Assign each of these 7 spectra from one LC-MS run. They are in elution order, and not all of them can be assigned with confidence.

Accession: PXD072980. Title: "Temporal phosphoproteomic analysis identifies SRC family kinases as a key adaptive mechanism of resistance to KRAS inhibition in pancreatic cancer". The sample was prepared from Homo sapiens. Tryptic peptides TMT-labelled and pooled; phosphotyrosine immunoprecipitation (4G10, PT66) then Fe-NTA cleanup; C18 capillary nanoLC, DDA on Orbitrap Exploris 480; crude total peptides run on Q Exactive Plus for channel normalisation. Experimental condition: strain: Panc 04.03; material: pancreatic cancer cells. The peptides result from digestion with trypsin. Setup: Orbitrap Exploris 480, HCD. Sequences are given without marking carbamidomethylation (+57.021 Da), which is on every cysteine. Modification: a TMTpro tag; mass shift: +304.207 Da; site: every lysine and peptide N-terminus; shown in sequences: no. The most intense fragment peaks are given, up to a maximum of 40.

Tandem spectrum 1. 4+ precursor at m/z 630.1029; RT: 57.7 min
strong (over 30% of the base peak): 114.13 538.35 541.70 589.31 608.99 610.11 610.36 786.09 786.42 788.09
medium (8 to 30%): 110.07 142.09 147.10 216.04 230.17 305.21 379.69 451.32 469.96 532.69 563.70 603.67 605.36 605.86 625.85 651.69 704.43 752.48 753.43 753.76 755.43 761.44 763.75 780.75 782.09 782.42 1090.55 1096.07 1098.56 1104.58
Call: SNVVRKDY[Phospho]DTLSK
Est. probability: 98%
Mods: phosphorylation on Y8; Cleavages seen: 6 of 12; Measured neutral mass: 2516.382 Da; Order not fixed by the main ion series: S1-V3, R5-D7, Y8-D9, T10-L11
Explained peaks:
y1 451.32
y2 538.35
y4 752.48
b3 605.36
b4 704.43
b7^3+ 469.96
b9^3+ 589.31
parent-17^4+ 625.85
Y(ph) immonium 216.04
whole tag 305.21

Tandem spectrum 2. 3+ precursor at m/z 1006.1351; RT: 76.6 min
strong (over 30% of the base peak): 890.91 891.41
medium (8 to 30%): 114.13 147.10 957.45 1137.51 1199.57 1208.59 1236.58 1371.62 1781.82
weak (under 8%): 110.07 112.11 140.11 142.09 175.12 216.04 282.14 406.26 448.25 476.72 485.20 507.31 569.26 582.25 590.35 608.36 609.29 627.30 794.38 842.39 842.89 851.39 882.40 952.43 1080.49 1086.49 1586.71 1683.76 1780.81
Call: TTTY[Phospho]TQGVPPSQGDLEYQMSTTAR
Est. probability: 99%
Mods: phosphorylation on Y4; Cleavages seen: 17 of 23; Measured neutral mass: 3015.383 Da; Order not fixed by the main ion series: S11-Q12, G13-D14, Q18-S20, T21-A23
Explained peaks:
y1 175.12
y4 448.25
y7 794.38
y8 957.45
y9 1086.49
y10 1199.57
y12 1371.62
y14 1586.71
y15 1683.76
y15^2+ 842.39
y16 1780.81
y16^2+ 890.91
b1 406.26
b2 507.31
b3 608.36
b4 851.39
b5 952.43
b6 1080.49
b7 1137.51
b8 1236.58
y16-17^2+ 882.40
b3-18 590.35
a8 1208.59
int PPS 282.14
int PSQGD 485.20
int PPSQGD 582.25
Y(ph) immonium 216.04
y15^2+ iso1 842.89
y16^2+ iso1 891.41
y16 iso1 1781.82

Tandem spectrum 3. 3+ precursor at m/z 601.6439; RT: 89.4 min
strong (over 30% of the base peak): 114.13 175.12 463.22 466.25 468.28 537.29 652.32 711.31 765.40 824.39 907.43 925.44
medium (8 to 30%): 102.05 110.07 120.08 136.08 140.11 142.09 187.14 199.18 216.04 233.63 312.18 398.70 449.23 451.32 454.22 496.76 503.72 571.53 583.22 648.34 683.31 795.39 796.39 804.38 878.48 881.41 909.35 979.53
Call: YY[Phospho]ITIIDAPGHR
Est. probability: 98%
Mods: phosphorylation on Y2; Cleavages seen: 10 of 11; Measured neutral mass: 1801.910 Da; Order not fixed by the main ion series: P9-G10
Explained peaks:
y1 175.12
y2 312.18
y4 466.25
y4^2+ 233.63
y5 537.29
y6 652.32
y7 765.40
y8 878.48
y9 979.53
b1 468.28
b2 711.31
b3 824.39
b4 925.44
y4-17 449.23
b4-18 907.43
a2 683.31
a3 796.39
H immonium 110.07
Y immonium 136.08
Y(ph) immonium 216.04

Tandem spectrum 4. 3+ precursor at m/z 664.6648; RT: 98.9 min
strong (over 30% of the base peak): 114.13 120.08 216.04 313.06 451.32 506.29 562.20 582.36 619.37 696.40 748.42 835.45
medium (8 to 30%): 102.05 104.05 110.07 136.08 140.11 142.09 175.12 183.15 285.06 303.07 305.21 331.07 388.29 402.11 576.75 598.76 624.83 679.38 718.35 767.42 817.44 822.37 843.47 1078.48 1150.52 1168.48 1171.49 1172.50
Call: NSLESY[Phospho]AFNMK
Est. probability: 99%
Mods: phosphorylation on Y6; Cleavages seen: 9 of 10; Measured neutral mass: 1990.973 Da; Order not fixed by the main ion series: N1-S2
Explained peaks:
y1 451.32
y2 582.36
y3 696.40
y4 843.47
b2 506.29
b3 619.37
b4 748.42
b5 835.45
b6 1078.48
y3-17 679.38
b5-18 817.44
int SY[Phospho]-28 303.07
int SY[Phospho]-18 313.06
int SY[Phospho] 331.07
int SY[Phospho]A 402.11
E immonium 102.05
M immonium 104.05
F immonium 120.08
Y immonium 136.08
Y(ph) immonium 216.04
whole tag 305.21

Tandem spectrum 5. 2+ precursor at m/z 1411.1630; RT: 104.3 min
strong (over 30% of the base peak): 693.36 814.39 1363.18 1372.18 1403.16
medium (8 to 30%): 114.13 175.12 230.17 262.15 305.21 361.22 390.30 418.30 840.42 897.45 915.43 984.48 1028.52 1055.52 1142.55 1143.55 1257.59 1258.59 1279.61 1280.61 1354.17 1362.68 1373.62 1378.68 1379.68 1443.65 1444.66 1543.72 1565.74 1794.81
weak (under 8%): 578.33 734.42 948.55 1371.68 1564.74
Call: LCDFGSASHVADNDITPY[Phospho]LVSR
Est. probability: 99%
Mods: phosphorylation on Y18; Cleavages seen: 18 of 21; Measured neutral mass: 2820.311 Da; Order not fixed by the main ion series: A11-D12, P17-L19
Explained peaks:
y1 175.12
y2 262.15
y3 361.22
y6 814.39
y7 915.43
y8 1028.52
y9 1143.55
y10 1257.59
y12 1443.65
b1 418.30
b2 578.33
b3 693.36
b4 840.42
b5 897.45
b6 984.48
b7 1055.52
b8 1142.55
b9 1279.61
b10 1378.68
b12 1564.74
a1 390.30
whole tag 305.21
y10 iso1 1258.59
b9 iso1 1280.61
y12 iso1 1444.66

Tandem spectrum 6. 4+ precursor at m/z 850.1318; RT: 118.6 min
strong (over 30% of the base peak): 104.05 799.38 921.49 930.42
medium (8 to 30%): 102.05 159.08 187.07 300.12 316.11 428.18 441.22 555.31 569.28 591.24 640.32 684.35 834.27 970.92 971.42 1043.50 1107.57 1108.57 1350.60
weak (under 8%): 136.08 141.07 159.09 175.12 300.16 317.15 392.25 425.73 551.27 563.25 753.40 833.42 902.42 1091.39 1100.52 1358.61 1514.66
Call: SYEDMIGEEVPSDQYY[Phospho]WAPLAQHER
Est. probability: 90%
Other candidates: SYEDMIGEEVPSDQY[Phospho]YWAPLAQHER (prob. 5%)
Too few site-determining ions to place the modification firmly.
Mods: phosphorylation on Y16; Cleavages seen: 18 of 24; Measured neutral mass: 3396.498 Da; Order not fixed by the main ion series: P11-Y15, H23-E24
Explained peaks under the best match:
y1 175.12
y3 441.22
y4 569.28
y5 640.32
y6 753.40
y7^2+ 425.73
y8 921.49
y9 1107.57
y10 1350.60
y15^2+ 970.92
b1 392.25
b2 555.31
b3 684.35
b4 799.38
b5 930.42
b6 1043.50
b7 1100.52
b9 1358.61
y4-18 551.27
y7-17 833.42
a5 902.42
int GE-28 159.08
int GE 187.07
int PSD 300.12
int IGE 300.16
int GEE 316.11
int PSDQ 428.18
int PSDQY 591.24
int PSDQYY[Phospho] 834.27
E immonium 102.05
M immonium 104.05
Y immonium 136.08
W immonium 159.09
y15^2+ iso1 971.42
y9 iso1 1108.57

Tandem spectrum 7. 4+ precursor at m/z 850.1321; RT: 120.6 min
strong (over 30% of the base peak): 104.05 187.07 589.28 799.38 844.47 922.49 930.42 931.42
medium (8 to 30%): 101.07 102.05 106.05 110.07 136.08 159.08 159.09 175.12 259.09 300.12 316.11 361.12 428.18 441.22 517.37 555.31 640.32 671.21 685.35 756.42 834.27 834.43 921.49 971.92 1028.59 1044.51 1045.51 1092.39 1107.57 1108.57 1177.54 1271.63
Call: SYEDMIGEEVPSDQY[Phospho]YWAPLAQHER
Est. probability: 50%
Other candidates: SYEDMIGEEVPSDQYY[Phospho]WAPLAQHER (prob. 40%)
Too few site-determining ions to place the modification firmly.
Measured neutral mass: 3396.499 Da
Explained peaks under the best match:
y1 175.12
y3 441.22
y5 640.32
y8 921.49
y9 1107.57
b2 555.31
b4 799.38
b5 930.42
int PSD 300.12
int GEE 316.11
int PSDQ 428.18
int PSDQY[Phospho] 671.21
int PSDQY[Phospho]Y 834.27
Q immonium 101.07
E immonium 102.05
M immonium 104.05
H immonium 110.07
Y immonium 136.08
W immonium 159.09